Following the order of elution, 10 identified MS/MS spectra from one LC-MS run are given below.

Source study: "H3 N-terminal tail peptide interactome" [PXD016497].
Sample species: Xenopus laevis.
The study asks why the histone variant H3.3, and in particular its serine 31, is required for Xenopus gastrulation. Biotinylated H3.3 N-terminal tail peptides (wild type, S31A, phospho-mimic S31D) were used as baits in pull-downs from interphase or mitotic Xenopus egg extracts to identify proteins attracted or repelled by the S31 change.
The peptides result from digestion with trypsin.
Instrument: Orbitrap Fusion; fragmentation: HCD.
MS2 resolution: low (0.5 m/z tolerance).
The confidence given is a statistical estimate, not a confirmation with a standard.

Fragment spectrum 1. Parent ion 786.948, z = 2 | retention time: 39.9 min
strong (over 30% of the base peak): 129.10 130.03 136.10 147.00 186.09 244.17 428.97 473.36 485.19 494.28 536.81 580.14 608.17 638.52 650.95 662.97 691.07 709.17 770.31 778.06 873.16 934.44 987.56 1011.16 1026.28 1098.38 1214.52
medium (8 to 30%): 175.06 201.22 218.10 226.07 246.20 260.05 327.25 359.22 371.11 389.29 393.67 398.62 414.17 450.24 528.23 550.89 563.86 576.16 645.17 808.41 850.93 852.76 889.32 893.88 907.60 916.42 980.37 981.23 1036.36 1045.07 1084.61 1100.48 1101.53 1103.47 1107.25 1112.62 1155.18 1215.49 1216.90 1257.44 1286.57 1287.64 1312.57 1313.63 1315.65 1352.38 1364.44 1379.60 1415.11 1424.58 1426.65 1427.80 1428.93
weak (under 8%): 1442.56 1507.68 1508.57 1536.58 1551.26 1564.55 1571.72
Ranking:
1) GQARYPINSINVLK	very strong, 99%
Fragment matches: 129.10 y1-18 | 136.10 imm. Y | 147.00 y1 | 186.09 b2 | 260.05 y2 | 359.22 y3 | 473.36 y4 | 494.28 b9(2+) | 550.89 b10(2+) | 576.16 b5 | 778.06 precursor-18(2+) | 987.56 b9 | 1100.48 b10 | 1101.53 b10 13C | 1214.52 b11 | 1215.49 b11 13C | 1313.63 b12 | 1426.65 b13 | 1427.80 b13 13C

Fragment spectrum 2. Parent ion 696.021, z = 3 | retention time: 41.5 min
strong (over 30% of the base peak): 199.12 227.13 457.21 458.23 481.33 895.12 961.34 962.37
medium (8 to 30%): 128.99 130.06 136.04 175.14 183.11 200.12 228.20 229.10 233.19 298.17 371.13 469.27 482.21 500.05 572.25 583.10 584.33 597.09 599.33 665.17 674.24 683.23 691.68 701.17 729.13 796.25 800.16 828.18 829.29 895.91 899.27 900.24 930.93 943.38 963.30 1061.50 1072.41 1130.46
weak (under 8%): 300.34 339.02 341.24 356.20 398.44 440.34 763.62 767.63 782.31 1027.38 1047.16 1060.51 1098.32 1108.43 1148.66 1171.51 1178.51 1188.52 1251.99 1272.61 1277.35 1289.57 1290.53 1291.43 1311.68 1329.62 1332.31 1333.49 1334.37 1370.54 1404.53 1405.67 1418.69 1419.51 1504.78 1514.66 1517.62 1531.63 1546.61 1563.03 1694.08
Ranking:
1) LIAPGTDETQVPYEDPGKR	very strong, 99%
Fragment matches: 136.04 imm. Y | 175.14 y1 | 199.12 a2 | 227.13 b2 | 298.17 b3 | 457.21 y4 | 458.23 y4 13C | 481.33 y8(2+) | 572.25 y5 | 597.09 y16(3+) | 683.23 y6-18 | 767.63 y13(2+) | 895.12 y16(2+) | 930.93 y17(2+) | 943.38 y8-18 | 961.34 y8 | 962.37 y8 13C | 1060.51 y9 | 1108.43 b11-17 | 1171.51 y10-17 | 1188.52 y10 | 1289.57 y11 | 1290.53 y11 13C | 1418.69 y12 | 1419.51 y12 13C | 1514.66 b14

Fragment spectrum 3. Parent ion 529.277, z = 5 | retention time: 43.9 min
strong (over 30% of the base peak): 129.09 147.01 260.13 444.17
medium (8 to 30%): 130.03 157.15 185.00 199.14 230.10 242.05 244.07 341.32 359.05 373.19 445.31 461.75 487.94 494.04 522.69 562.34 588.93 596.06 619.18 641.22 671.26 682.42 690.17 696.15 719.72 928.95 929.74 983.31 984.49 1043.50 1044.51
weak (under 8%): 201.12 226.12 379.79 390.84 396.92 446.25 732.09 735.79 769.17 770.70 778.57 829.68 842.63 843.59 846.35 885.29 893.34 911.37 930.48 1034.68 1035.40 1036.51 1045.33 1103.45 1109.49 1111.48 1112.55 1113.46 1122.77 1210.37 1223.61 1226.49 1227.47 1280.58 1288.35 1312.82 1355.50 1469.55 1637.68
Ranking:
1) TKEEENEDKPIRSLDEGDIALLK	very strong, 99%
Fragment matches: 129.09 y1-18 | 147.01 y1 | 230.10 b2 | 242.05 y2-18 | 260.13 y2 | 359.05 b3 | 373.19 y3 | 444.17 y4 | 445.31 y4 13C | 696.15 b18(3+) | 735.79 b12(2+) | 893.34 b15(2+) | 1043.50 b18(2+) | 1103.45 b9 | 1469.55 b12

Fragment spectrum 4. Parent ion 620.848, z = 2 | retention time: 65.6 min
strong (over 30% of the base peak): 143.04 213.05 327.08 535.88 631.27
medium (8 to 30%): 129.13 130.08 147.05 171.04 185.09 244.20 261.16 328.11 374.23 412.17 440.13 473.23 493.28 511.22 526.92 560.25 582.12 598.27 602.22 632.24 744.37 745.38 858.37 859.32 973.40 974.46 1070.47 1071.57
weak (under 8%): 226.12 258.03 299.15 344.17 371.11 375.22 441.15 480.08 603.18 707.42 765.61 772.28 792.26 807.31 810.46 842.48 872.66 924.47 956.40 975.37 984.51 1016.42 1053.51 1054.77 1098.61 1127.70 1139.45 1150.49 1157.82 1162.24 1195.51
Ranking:
1) GLPDNIASVLNK	very strong, 99%
Fragment matches: 143.04 a2 | 147.05 y1 | 171.04 b2 | 261.16 y2 | 374.23 y3 | 473.23 y4 | 480.08 b5-17 | 526.92 y10-18(2+) | 535.88 y10(2+) | 560.25 y5 | 631.27 y6 | 632.24 y6 13C | 744.37 y7 | 858.37 y8 | 859.32 y8 13C | 956.40 y9-17 | 973.40 y9 | 974.46 y9 13C | 1053.51 y10-17 | 1070.47 y10 | 1071.57 y10 13C

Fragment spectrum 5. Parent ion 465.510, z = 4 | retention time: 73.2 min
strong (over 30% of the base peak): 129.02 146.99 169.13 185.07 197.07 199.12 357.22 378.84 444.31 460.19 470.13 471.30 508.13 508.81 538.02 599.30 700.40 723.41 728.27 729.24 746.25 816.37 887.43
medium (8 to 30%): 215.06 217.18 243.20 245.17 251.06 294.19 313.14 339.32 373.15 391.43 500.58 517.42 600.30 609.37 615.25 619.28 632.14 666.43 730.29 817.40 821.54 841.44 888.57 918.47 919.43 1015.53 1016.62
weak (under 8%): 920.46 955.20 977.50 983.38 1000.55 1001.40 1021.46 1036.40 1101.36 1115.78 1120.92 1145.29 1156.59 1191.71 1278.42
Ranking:
1) LKDEEMIIAALDKLEK	very strong, 99%
Fragment matches: 129.02 y1-18 | 146.99 y1 | 357.22 b3 | 373.15 y6(2+) | 444.31 y8(2+) | 500.58 y9(2+) | 517.42 y4 | 615.25 b5 | 632.14 y5 | 728.27 b6-18 | 746.25 b6 | 816.37 y7 | 817.40 y7 13C | 887.43 y8 | 888.57 y8 13C | 1000.55 y9 | 1001.40 y9 13C

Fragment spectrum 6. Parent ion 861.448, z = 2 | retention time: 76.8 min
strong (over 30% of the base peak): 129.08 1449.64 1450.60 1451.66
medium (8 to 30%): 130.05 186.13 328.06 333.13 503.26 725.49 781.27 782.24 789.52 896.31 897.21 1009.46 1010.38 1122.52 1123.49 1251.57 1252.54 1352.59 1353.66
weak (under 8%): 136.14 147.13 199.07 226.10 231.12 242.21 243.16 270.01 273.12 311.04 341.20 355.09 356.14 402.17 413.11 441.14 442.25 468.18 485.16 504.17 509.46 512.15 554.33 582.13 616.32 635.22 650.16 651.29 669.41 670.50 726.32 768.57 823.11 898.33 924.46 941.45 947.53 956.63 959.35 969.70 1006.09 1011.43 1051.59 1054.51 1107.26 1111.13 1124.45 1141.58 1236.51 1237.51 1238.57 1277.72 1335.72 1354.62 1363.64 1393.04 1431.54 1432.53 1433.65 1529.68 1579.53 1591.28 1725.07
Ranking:
1) SGKPTELLDMFGISAR	very strong, 99%
Fragment matches: 273.12 b3 | 333.13 y3 | 485.16 y5-18 | 503.26 y5 | 582.13 b6-18 | 650.16 y6 | 725.49 y13(2+) | 781.27 y7 | 782.24 y7 13C | 789.52 y14(2+) | 896.31 y8 | 897.21 y8 13C | 924.46 b9-17 | 941.45 b9 | 1009.46 y9 | 1010.38 y9 13C | 1054.51 b10-18 | 1122.52 y10 | 1251.57 y11 | 1352.59 y12 | 1353.66 y12 13C | 1449.64 y13 | 1529.68 b15-18

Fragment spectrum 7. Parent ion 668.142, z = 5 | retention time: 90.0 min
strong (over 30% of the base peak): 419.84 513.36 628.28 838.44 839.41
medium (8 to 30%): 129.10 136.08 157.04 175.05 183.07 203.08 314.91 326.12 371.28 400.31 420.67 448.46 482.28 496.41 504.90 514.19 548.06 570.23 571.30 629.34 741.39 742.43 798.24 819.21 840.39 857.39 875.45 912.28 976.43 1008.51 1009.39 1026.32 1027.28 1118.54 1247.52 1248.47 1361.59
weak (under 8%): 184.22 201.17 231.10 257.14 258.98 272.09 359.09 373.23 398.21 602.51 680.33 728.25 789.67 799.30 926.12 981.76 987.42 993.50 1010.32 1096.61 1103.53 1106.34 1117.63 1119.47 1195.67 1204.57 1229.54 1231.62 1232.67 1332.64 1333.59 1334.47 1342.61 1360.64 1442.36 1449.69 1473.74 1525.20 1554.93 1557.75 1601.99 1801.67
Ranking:
1) SDTEHNNNNIEEEVRTLFVSGLPIDIKPR	very strong, 99%
Fragment matches: 157.04 y1-18 | 175.05 y1 | 203.08 b2 | 257.14 y4(2+) | 272.09 y2 | 314.91 y5(2+) | 371.28 y6(2+) | 400.31 y3 | 419.84 y7(2+) | 504.90 y9(2+) | 513.36 y4 | 570.23 b5 or b10(2+) | 628.28 y5 | 629.34 y5 13C | 741.39 y6 | 742.43 y6 13C | 798.24 b7 | 838.44 y7 | 839.41 y7 13C | 912.28 b8 | 1008.51 y9 | 1009.39 b9-17 | 1010.32 b9-17 13C | 1026.32 b9 | 1027.28 b9 13C

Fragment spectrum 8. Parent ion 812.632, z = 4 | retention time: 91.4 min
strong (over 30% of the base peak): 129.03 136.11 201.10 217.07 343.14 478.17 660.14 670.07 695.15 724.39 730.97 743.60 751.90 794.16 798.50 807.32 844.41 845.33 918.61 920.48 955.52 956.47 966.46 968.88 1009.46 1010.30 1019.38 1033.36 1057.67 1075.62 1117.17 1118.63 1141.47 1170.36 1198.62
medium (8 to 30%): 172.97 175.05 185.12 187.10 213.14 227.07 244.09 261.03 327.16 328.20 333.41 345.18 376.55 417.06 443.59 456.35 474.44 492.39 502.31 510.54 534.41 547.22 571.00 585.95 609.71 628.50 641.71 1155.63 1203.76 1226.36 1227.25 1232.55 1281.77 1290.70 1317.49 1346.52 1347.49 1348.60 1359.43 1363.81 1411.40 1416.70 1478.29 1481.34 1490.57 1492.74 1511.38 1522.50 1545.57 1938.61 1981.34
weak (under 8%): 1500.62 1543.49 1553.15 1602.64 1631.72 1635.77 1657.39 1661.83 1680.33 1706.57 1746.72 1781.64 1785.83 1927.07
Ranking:
1) KPWDDFDDVLDLTGGAGQFSQPFSGSHPAR	strong, 90%
Fragment matches: 175.05 y1 | 343.14 y3 | 478.17 y9(2+) | 510.54 b8(2+) | 585.95 y11(2+) | 751.90 y14(2+) | 844.41 y17(2+) | 955.52 y9 | 1009.46 y20(2+) | 1019.38 b8 | 1118.63 b9 | 1170.36 y11 | 1317.49 y12 | 1346.52 b11 | 1347.49 b11 13C | 1492.74 b28-18(2+) | 1785.83 b17-17

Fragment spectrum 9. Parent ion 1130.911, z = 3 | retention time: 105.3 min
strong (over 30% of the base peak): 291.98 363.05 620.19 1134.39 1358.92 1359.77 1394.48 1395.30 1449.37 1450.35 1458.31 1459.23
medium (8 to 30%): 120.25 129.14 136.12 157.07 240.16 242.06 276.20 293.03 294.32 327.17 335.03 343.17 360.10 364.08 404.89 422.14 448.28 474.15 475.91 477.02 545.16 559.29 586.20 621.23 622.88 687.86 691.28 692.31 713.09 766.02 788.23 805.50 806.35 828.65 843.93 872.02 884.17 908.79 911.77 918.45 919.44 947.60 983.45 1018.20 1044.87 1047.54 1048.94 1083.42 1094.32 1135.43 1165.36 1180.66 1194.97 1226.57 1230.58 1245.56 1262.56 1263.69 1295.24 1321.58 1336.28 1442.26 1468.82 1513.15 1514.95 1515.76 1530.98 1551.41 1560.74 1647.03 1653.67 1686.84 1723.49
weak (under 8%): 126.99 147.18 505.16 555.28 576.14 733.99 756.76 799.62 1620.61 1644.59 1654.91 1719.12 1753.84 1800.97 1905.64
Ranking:
1) SGFAIQAEEEQLRVQLDTIQSELNAPTQFK	very strong, 99%
Fragment matches: 126.99 b2-18 | 147.18 y1 | 291.98 b3 | 335.03 a4 | 363.05 b4 | 364.08 b4 13C | 422.14 y3 | 505.16 y4-18 | 576.14 a6 | 586.20 b6-18 | 620.19 y5 | 621.23 y5 13C | 691.28 y6 | 692.31 y6 13C | 788.23 y7-17 | 805.50 y7 | 843.93 b15(2+) or y15-18(2+) | 918.45 y8 | 919.44 y8 13C | 1044.87 y18(2+) | 1047.54 y9 | 1134.39 y10 | 1135.43 y10 13C | 1165.36 y20(2+) | 1245.56 y11-17 | 1262.56 y11 | 1263.69 y11 13C | 1358.92 y23(2+) | 1394.48 y24(2+) | 1449.37 y25-18(2+) | 1458.31 y25(2+) | 1514.95 y26(2+) | 1686.84 b15

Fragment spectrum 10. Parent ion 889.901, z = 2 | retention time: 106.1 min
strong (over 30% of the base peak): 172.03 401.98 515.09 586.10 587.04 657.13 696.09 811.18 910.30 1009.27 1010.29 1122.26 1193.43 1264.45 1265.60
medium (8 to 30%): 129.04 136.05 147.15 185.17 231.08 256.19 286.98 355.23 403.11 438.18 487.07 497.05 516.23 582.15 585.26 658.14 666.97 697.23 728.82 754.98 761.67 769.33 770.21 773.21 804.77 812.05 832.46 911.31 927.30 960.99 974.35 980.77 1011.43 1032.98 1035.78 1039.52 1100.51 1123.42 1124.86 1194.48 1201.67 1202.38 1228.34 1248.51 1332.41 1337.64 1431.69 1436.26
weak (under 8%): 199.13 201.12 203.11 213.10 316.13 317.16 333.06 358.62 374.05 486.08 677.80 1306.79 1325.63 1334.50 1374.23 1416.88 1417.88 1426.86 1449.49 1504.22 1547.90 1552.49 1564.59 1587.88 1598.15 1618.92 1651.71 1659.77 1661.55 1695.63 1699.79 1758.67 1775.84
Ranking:
1) (ac)-EDDIAALVVDNGSGMCK	very strong, 99%
Fragment matches: 129.04 y1-18 | 147.15 y1 | 172.03 b1 | 286.98 b2 | 374.05 a3 | 401.98 b3 | 403.11 b3 13C | 438.18 y4 | 487.07 a4 | 497.05 b4-18 | 515.09 b4 | 516.23 b4 13C | 582.15 y6 | 586.10 b5 | 587.04 b5 13C | 657.13 b6 | 658.14 b6 13C | 696.09 y7 | 697.23 y7 13C | 770.21 b7 | 804.77 y16(2+) | 811.18 y8 | 812.05 y8 13C | 910.30 y9 | 911.31 y9 13C | 1009.27 y10 | 1010.29 y10 13C | 1122.26 y11 | 1123.42 y11 13C | 1193.43 y12 | 1194.48 y12 13C | 1264.45 y13 | 1265.60 y13 13C